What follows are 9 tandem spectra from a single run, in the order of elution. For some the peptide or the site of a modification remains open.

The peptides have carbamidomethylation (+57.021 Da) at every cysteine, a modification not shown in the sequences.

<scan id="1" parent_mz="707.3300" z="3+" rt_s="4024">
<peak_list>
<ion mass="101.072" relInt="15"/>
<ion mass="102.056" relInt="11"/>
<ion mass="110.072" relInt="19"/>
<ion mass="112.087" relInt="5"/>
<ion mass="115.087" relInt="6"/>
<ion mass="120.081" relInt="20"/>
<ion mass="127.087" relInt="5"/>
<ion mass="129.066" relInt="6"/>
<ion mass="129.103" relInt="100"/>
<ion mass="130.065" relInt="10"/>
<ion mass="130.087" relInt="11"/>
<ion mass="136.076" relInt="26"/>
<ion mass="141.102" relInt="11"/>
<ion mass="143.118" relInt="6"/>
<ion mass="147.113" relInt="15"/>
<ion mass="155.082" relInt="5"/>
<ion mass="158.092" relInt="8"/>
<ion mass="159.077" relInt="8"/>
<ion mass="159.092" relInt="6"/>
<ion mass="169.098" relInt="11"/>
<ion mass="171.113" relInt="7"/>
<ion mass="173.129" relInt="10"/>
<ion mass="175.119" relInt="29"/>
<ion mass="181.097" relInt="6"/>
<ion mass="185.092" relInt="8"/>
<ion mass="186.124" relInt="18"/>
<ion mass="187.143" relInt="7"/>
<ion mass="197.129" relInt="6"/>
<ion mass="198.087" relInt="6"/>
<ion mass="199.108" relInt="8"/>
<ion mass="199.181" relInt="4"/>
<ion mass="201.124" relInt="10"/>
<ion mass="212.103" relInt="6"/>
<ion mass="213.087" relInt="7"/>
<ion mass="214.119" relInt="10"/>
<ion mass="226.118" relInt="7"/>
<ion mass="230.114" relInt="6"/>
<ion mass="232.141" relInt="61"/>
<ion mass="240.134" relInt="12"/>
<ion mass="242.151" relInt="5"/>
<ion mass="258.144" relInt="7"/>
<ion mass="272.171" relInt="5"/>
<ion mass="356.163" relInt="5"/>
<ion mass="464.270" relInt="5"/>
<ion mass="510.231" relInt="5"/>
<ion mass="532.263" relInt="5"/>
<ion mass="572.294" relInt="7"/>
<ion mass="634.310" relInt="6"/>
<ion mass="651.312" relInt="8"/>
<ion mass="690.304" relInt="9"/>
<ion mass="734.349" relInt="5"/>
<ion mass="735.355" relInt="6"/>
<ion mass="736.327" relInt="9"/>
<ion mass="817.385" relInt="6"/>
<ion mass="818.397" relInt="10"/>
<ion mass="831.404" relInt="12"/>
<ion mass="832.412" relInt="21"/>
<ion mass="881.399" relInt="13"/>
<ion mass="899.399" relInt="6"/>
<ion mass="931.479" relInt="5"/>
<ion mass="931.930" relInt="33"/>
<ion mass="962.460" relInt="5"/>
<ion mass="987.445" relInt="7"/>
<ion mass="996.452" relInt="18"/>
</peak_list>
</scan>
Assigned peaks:
175.12	y1
232.14	y2
510.23	y4
736.33	y6
881.40	y15 2+
931.93	y16 2+
996.45	y17 2+
258.14	b2
158.09	y1-NH3
987.45	y17-H2O 2+
240.13	b2-H2O
212.10	int TGA-H2O
230.11	int TGA
102.06	imm. E
112.09	imm. R-NH3
120.08	imm. F
136.08	imm. Y
Possible identities:
- KETGAASFLCRYPEYDGR (90%)
Molecular formula: C92H138N26O30S | Calculated monoisotopic mass: 2118.9793 Da | Error: -5.2 ppm | Taxon: Homo sapiens | Observed mass: 2118.968 Da

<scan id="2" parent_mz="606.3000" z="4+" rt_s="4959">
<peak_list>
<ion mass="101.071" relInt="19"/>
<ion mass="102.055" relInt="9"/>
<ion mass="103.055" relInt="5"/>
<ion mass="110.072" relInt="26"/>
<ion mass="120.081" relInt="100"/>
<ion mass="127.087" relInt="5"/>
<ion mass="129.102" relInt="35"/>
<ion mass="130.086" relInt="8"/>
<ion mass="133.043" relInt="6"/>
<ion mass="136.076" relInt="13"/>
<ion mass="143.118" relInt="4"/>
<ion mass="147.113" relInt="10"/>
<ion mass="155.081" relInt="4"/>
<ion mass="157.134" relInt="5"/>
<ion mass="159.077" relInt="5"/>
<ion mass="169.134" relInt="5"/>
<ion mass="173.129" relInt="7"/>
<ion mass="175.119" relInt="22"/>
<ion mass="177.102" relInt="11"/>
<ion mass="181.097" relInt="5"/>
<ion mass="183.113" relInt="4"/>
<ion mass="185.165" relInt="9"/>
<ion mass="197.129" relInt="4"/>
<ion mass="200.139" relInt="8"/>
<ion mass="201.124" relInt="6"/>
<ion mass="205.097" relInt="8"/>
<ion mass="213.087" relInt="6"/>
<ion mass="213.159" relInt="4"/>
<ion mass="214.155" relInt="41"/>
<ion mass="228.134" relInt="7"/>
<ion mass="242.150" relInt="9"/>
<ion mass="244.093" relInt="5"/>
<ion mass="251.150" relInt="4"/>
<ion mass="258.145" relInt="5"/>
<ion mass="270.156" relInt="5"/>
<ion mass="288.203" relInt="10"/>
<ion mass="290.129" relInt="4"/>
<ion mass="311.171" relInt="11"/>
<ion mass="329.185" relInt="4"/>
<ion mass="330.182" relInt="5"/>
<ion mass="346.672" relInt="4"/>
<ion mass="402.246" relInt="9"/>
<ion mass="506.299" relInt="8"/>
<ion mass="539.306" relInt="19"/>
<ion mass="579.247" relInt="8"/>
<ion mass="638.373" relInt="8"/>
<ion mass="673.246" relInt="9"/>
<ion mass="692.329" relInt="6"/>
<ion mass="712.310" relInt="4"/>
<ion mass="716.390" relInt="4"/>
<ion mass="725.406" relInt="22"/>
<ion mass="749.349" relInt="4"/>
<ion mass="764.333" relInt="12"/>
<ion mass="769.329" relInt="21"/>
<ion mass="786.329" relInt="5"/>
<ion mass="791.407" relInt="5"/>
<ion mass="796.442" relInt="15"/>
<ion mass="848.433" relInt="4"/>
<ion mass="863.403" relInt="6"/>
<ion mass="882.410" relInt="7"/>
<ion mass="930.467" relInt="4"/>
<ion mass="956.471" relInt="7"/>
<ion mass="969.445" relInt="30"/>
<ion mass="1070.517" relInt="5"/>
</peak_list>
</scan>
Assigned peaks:
175.12	y1
288.20	y2
402.25	y3
539.31	y4
270.16	y4 2+
638.37	y5
725.41	y6
796.44	y7
956.47	y8
1070.52	y9
205.10	b2
177.10	a2
127.09	int GP-CO
155.08	int GP
159.08	int AS
185.17	int LV-CO
200.14	int LN-CO
213.09	int PD
213.16	int LV
228.13	int LN
244.09	int NE
251.15	int HL
258.15	int ASV
101.07	imm. Q
102.06	imm. E
110.07	imm. H
120.08	imm. F
133.04	imm. C(cam)
Possible identities:
- FGPDTQHLVLNENCASVHNLR at M+1 (90%)
Molecular formula: C103H161N33O33S | Calculated monoisotopic mass: 2420.1655 Da | Taxon: Homo sapiens | Observed mass: 2421.171 Da (M+1 peak)

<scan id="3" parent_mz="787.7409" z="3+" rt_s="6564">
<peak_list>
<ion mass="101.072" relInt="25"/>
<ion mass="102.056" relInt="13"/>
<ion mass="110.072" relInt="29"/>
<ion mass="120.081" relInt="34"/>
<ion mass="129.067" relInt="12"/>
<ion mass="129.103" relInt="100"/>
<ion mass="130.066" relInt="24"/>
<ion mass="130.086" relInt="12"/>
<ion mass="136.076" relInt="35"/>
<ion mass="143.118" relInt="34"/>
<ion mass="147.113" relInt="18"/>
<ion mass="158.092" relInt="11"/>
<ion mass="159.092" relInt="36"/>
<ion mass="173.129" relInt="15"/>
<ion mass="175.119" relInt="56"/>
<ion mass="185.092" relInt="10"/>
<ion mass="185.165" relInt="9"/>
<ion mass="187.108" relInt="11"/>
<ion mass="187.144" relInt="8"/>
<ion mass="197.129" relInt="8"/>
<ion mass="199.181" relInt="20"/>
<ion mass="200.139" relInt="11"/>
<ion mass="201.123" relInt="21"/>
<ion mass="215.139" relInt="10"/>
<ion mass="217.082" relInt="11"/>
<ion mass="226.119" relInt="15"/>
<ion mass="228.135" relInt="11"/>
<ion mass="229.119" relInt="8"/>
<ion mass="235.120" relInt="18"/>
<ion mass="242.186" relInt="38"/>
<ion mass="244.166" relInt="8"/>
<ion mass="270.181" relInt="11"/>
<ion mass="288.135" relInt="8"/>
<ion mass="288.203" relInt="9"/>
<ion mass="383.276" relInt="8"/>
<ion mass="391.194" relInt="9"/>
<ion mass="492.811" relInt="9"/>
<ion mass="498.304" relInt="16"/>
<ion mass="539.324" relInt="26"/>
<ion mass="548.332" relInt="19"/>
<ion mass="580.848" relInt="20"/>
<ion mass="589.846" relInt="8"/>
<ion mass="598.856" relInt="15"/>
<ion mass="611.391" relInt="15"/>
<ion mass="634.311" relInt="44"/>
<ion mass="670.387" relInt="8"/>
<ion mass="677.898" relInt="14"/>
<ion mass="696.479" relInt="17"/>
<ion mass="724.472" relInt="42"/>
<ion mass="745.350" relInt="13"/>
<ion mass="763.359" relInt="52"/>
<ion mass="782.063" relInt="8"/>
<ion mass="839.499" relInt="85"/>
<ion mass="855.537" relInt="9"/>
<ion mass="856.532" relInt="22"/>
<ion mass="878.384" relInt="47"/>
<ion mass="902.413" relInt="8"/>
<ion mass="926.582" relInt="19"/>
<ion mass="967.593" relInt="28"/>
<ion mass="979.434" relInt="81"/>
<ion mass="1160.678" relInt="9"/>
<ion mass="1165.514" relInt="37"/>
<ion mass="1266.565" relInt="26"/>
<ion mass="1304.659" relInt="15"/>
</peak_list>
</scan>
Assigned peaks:
175.12	y1
391.19	y3
634.31	y6
763.36	y7
878.38	y8
979.43	y9
1165.51	y10
1266.57	y11
383.28	b3
498.30	b4
611.39	b5
724.47	b6
839.50	b7
967.59	b8
548.33	b9 2+
598.86	b10 2+
158.09	y1-NH3
745.35	y7-H2O
539.32	b9-H2O 2+
589.85	b10-H2O 2+
199.18	a2
696.48	a6
782.06	precursor-NH3 3+
187.11	int SV
201.12	int DL-CO
217.08	int TD
229.12	int DL
288.14	int TW
101.07	imm. Q
102.06	imm. E
159.09	imm. W
Possible identities:
- LLRDLIDKQTWTDEGSVSER (99%)
Molecular formula: C101H165N29O36 | Calculated monoisotopic mass: 2360.1972 Da | Error: +1.6 ppm | Taxon: Homo sapiens | Observed mass: 2360.201 Da

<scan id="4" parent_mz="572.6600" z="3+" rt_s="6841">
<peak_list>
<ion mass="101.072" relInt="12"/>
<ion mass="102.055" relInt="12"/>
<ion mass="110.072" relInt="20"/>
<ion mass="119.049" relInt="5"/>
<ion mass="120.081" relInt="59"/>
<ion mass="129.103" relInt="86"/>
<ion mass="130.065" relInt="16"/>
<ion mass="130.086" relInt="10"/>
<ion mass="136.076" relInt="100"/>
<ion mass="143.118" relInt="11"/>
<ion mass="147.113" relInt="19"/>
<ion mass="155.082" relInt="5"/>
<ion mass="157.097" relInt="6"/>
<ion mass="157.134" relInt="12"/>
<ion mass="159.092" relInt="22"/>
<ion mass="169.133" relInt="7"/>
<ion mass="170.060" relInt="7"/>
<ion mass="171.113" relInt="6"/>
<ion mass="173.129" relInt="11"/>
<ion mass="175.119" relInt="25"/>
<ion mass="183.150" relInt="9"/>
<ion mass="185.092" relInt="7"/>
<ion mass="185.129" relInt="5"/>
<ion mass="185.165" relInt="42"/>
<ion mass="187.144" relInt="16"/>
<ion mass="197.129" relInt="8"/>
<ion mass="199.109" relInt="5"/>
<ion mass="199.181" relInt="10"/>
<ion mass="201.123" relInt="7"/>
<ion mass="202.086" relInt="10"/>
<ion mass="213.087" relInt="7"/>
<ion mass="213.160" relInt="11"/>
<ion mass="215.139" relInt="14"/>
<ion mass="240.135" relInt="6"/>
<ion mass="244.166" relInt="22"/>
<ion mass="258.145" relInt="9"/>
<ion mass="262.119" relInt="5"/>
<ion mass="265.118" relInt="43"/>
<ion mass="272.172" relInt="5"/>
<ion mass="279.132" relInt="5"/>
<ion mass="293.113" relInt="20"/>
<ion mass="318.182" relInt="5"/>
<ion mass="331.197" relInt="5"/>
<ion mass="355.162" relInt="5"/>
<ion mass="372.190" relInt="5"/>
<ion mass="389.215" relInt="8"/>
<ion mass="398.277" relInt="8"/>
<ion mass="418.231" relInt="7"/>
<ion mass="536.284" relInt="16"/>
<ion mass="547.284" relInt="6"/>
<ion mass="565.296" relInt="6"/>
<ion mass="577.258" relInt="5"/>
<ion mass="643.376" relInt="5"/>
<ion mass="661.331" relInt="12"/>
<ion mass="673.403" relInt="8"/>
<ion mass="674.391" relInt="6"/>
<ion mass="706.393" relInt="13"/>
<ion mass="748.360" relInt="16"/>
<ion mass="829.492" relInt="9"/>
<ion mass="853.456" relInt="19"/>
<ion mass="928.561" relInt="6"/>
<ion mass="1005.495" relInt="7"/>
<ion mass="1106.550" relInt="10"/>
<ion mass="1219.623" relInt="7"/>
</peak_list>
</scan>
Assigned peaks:
147.11	y1
244.17	y2
331.20	y3
418.23	y4
661.33	y6
748.36	y7
1005.50	y10
1106.55	y11
1219.62	y12
213.16	b2
129.10	y1-H2O
130.09	y1-NH3
157.10	y3-H2O 2+
185.17	a2
240.14	int GSL-H2O
258.15	int GSL
398.28	int IGVK
159.09	imm. W
Possible identities:
- VIGVKLTGSLSGWSSPK (99%)
Molecular formula: C78H130N20O23 | Calculated monoisotopic mass: 1714.9618 Da | Error: -2.1 ppm | Taxon: Homo sapiens | Observed mass: 1714.958 Da

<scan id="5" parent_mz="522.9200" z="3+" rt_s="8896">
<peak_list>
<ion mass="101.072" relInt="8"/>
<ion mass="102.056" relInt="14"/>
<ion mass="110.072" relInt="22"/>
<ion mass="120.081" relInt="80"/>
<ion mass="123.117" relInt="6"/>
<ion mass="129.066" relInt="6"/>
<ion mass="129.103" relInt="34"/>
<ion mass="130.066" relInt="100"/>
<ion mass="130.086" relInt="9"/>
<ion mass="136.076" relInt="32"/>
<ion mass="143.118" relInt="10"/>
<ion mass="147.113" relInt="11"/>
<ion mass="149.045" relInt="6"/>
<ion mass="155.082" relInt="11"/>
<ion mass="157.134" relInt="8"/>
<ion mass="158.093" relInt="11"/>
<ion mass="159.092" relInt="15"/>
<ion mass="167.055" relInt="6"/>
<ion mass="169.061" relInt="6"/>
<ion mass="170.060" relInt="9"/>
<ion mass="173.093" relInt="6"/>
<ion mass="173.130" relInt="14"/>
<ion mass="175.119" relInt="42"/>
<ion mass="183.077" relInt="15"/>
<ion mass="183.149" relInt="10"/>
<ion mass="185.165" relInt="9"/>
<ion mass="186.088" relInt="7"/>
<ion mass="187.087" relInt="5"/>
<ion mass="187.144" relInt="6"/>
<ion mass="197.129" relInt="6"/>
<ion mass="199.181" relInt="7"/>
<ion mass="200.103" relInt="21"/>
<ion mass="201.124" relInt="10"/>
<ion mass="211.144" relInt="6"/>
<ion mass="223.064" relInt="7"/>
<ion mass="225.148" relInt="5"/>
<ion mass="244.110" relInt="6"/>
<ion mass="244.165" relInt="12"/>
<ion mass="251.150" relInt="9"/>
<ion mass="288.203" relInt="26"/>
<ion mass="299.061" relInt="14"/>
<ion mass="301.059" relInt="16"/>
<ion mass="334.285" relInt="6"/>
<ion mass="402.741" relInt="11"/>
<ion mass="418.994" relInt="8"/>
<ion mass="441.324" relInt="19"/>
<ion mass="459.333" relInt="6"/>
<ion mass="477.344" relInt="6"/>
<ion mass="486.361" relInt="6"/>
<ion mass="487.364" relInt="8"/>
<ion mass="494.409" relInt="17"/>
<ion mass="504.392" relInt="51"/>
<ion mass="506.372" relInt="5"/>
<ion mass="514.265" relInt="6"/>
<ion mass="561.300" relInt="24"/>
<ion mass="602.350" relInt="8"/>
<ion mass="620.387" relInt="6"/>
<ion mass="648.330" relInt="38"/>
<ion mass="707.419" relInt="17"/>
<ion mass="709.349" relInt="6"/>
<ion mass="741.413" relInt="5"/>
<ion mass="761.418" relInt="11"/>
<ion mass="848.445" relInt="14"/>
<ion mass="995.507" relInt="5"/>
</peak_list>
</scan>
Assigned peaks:
175.12	y1
288.20	y2
561.30	y5
648.33	y6
761.42	y7
848.45	y8
995.51	y9
200.10	b2
158.09	y1-NH3
183.08	b2-NH3
101.07	imm. Q
102.06	imm. E
120.08	imm. F
159.09	imm. W
Possible identities:
- AQEGWFSLSGSELR (90%)
Molecular formula: C69H103N19O23 | Calculated monoisotopic mass: 1565.7474 Da | Error: -5.9 ppm | Taxon: Homo sapiens | Observed mass: 1565.738 Da

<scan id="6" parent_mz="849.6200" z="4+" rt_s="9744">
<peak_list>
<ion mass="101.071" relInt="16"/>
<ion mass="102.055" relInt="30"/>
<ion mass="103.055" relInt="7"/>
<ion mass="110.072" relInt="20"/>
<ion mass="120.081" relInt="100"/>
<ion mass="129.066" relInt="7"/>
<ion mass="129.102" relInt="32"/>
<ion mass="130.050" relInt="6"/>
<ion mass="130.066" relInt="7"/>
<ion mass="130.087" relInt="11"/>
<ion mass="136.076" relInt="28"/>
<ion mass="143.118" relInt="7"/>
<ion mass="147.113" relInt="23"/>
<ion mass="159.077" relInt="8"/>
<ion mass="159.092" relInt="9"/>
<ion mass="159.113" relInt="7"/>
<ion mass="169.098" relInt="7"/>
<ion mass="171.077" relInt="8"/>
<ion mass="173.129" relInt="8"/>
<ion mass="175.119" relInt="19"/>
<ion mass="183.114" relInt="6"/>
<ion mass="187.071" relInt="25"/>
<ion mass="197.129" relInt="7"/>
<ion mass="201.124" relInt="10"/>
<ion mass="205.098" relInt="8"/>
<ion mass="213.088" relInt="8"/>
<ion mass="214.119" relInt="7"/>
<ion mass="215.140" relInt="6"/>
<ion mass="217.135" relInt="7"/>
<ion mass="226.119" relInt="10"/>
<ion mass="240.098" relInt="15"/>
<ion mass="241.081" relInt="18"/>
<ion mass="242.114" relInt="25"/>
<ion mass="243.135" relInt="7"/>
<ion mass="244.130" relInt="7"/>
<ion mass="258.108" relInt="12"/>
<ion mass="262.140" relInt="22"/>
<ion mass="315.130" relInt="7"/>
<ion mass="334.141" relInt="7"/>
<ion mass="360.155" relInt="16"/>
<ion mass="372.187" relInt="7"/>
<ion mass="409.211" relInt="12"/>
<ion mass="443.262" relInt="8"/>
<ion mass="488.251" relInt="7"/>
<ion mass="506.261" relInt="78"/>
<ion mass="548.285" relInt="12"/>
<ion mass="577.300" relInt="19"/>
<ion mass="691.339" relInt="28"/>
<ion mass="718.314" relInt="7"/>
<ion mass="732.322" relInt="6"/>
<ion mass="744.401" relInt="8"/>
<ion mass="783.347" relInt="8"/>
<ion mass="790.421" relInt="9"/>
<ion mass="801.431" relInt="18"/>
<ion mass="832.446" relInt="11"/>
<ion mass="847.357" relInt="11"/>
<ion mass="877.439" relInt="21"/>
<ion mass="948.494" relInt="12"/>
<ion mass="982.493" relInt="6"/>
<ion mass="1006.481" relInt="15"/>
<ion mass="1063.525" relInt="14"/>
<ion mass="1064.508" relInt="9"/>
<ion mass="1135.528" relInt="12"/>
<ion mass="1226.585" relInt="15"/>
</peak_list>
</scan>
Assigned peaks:
147.11	y1
262.14	y2
409.21	y3
506.26	y4
577.30	y5
691.34	y6
790.42	y7
877.44	y8
1006.48	y9
1135.53	y10
129.10	y1-H2O
130.09	y1-NH3
244.13	y2-H2O
488.25	y4-H2O
159.08	int SA
169.10	int AP
187.07	int GE
205.10	int FG
214.12	int VN
240.10	int EQ-H2O
258.11	int EQ
315.13	int GEQ
334.14	int EFG
360.16	int PFD
372.19	int SVNA
101.07	imm. Q
102.06	imm. E
110.07	imm. H
120.08	imm. F
Possible identities:
- (ac)-M(ox)TSAFIDHFGFNDEEFGEQEESVNAPFDK (90%)
Molecular formula: C150H207N35O54S | Calculated monoisotopic mass: 3394.4248 Da | Error: +7.7 ppm | Taxon: Homo sapiens | Observed mass: 3394.451 Da

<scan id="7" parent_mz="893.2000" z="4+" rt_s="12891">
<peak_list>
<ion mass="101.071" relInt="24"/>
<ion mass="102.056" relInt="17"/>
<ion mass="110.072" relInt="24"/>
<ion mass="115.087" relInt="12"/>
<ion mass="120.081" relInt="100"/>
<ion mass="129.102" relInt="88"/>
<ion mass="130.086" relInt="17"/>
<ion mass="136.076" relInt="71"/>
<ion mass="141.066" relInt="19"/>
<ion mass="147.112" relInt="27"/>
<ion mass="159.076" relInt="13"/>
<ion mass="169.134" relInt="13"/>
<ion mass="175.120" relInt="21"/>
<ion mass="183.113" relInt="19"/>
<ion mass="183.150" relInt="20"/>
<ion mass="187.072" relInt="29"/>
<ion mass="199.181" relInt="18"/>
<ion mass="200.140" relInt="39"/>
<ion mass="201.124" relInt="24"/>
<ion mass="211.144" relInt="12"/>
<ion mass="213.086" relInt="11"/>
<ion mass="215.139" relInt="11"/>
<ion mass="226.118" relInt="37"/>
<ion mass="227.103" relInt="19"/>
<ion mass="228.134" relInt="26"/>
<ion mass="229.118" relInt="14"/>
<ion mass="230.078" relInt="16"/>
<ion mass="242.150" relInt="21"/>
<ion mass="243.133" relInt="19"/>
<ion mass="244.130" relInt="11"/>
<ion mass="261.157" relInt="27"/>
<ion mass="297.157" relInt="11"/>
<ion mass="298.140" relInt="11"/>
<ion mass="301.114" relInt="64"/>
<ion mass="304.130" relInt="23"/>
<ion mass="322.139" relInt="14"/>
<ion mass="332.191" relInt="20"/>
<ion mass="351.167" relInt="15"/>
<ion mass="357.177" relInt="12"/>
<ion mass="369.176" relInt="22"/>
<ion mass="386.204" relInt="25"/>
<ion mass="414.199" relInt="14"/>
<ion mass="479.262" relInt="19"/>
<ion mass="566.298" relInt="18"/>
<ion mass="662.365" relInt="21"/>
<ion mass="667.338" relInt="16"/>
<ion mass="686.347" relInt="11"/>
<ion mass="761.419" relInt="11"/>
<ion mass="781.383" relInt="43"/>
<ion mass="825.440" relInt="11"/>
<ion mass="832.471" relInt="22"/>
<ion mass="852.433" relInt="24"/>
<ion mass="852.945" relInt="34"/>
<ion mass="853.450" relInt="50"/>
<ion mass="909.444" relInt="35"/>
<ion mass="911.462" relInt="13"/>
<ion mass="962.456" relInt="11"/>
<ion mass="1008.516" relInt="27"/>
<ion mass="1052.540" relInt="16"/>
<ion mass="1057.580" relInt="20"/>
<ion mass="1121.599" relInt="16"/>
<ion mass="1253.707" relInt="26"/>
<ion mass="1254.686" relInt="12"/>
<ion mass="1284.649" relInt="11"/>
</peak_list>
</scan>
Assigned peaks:
147.11	y1
261.16	y2
332.19	y3
479.26	y4
566.30	y5
667.34	y6
781.38	y7
909.44	y8
1008.52	y9
1121.60	y10
1284.65	y11
1052.54	y18 2+
187.07	b2
301.11	b3
414.20	b4
129.10	y1-H2O
130.09	y1-NH3
244.13	y2-NH3
159.08	a2
386.20	a4
200.14	int KA
201.12	int EV-CO
215.14	int IE-CO
228.13	int NI
229.12	int EV
230.08	int DN
242.15	int IQ
243.13	int IE
357.18	int NIE
101.07	imm. Q
102.06	imm. E
110.07	imm. H
120.08	imm. F
136.08	imm. Y
Possible identities:
- ADNIEVFAQGHGIIQVDKAYDYLVQNTSFANK at M+1 (90%)
Molecular formula: C160H242N42O51 | Calculated monoisotopic mass: 3567.7634 Da | Taxon: Homo sapiens | Observed mass: 3568.771 Da (M+1 peak)

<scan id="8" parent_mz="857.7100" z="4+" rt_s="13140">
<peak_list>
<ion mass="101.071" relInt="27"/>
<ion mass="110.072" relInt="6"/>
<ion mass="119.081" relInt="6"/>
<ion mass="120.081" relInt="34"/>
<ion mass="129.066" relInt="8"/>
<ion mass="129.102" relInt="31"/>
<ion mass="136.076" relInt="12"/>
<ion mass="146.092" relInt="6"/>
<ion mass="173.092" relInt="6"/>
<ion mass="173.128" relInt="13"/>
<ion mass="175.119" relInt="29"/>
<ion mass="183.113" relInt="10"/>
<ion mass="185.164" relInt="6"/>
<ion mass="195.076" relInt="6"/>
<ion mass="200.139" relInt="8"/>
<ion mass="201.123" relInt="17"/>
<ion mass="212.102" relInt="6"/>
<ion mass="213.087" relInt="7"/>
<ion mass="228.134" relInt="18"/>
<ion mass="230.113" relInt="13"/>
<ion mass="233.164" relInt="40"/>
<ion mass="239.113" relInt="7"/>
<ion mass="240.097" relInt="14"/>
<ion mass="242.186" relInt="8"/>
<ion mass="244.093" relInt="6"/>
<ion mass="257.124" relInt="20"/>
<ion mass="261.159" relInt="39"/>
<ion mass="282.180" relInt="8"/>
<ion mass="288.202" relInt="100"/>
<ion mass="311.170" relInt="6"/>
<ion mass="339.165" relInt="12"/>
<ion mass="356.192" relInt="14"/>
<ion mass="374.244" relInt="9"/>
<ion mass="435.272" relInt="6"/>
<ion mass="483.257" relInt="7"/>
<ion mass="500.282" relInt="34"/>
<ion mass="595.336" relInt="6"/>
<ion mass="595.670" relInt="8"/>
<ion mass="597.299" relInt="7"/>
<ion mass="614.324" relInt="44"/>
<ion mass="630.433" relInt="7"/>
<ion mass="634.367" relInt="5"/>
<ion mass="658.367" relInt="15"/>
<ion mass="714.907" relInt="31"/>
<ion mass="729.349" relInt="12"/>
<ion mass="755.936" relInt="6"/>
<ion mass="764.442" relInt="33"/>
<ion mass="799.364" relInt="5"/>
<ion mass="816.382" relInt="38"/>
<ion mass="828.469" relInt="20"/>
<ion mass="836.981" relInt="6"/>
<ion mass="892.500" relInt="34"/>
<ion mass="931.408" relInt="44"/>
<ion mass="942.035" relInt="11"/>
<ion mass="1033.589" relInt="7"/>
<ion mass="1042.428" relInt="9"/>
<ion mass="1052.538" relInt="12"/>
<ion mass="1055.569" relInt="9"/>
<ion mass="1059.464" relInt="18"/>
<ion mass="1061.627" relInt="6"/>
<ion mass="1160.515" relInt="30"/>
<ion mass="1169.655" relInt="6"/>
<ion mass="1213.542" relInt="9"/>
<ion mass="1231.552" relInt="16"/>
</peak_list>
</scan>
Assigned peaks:
175.12	y1
288.20	y2
500.28	y4
614.32	y5
729.35	y6
816.38	y7
931.41	y8
1059.46	y9
1160.52	y10
1231.55	y11
261.16	b2
374.24	b3
630.43	b5
658.37	b11 2+
714.91	b12 2+
764.44	b13 2+
828.47	b14 2+
892.50	b15 2+
595.34	b15 3+
942.04	b16 2+
483.26	y4-NH3
597.30	y5-NH3
799.36	y7-NH3
1213.54	y11-H2O
1169.66	b10-NH3
233.16	a2
173.09	int AT
173.13	int LS-CO
183.11	int LS-H2O
200.14	int VQ-CO
201.12	int LS
212.10	int NP
213.09	int PD
228.13	int VQ
230.11	int TQ
242.19	int LK
244.09	int QD
257.12	int QQ
356.19	int VQQ
101.07	imm. Q
120.08	imm. F
595.67	b15 3+ iso1
Possible identities:
- LFLKKPTETQELVQQVLSLATQDSDNPDLR at M+1 (90%)
Molecular formula: C150H248N40O51 | Calculated monoisotopic mass: 3425.8042 Da | Taxon: Homo sapiens | Observed mass: 3426.811 Da (M+1 peak)

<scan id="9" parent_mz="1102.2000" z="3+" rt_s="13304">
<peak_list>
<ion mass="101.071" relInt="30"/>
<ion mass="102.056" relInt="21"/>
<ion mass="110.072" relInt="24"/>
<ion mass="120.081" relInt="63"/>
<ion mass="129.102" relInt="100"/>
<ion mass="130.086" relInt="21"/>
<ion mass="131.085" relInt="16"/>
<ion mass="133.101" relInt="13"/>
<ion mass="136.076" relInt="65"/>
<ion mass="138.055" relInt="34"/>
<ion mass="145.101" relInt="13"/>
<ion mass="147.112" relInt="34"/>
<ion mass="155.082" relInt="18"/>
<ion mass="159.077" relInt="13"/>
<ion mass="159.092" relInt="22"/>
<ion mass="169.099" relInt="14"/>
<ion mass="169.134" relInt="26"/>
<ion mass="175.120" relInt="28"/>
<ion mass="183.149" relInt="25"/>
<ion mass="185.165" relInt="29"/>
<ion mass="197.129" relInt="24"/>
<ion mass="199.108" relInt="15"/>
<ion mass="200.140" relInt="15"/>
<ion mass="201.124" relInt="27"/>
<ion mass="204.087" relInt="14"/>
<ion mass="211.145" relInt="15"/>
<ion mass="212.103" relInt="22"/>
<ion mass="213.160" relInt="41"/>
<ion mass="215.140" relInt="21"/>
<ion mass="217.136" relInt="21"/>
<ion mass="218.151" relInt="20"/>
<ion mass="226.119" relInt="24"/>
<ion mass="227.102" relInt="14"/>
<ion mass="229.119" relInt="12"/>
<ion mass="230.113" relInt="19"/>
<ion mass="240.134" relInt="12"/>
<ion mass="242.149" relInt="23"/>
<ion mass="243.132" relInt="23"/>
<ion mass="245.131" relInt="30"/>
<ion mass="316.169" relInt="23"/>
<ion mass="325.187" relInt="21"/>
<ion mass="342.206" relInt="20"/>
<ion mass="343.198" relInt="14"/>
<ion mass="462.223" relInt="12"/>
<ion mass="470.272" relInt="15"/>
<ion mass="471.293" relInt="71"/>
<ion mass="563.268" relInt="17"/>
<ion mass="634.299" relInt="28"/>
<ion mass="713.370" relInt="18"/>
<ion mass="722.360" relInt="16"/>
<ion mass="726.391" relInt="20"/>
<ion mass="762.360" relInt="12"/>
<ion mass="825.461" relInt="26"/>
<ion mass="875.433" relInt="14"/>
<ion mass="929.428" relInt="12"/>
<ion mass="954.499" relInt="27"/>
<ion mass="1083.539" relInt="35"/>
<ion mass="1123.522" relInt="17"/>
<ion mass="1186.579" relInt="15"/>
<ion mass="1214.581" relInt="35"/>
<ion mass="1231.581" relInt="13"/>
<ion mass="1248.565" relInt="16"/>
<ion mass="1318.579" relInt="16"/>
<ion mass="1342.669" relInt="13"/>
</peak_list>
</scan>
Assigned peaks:
147.11	y1
218.15	y2
462.22	y4
563.27	y5
634.30	y6
762.36	y7
875.43	y8
1248.57	y11
470.27	b4
726.39	b6
825.46	b7
954.50	b8
1083.54	b9
1214.58	b10
1342.67	b11
722.36	b12 2+
129.10	y1-H2O
130.09	y1-NH3
200.14	y2-H2O
201.12	y2-NH3
1231.58	y21-NH3 2+
713.37	b12-H2O 2+
1186.58	a10
325.19	int TQL-H2O
343.20	int TQL
471.29	int KTQL
101.07	imm. Q
102.06	imm. E
Possible identities:
- RALEQQVEEMKTQLEELEDELQATEDAK at M+1 (80%)
- RALEQQVEEMKTQ(deam)LEELEDELQATEDAK (5%)
Taxon: Homo sapiens | Observed mass: 3303.578 Da (M+1 peak)

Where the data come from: Origin (species): Homo sapiens. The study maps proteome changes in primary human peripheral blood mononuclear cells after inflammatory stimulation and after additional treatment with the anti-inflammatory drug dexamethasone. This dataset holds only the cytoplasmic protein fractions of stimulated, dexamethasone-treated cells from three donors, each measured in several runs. Conditions of this sample: material: peripheral blood mononuclear cells; treatment: inflammatory stimulation plus dexamethasone; extract: cytoplasmic proteins. Digestion enzyme: trypsin. The spectra were recorded with HCD fragmentation.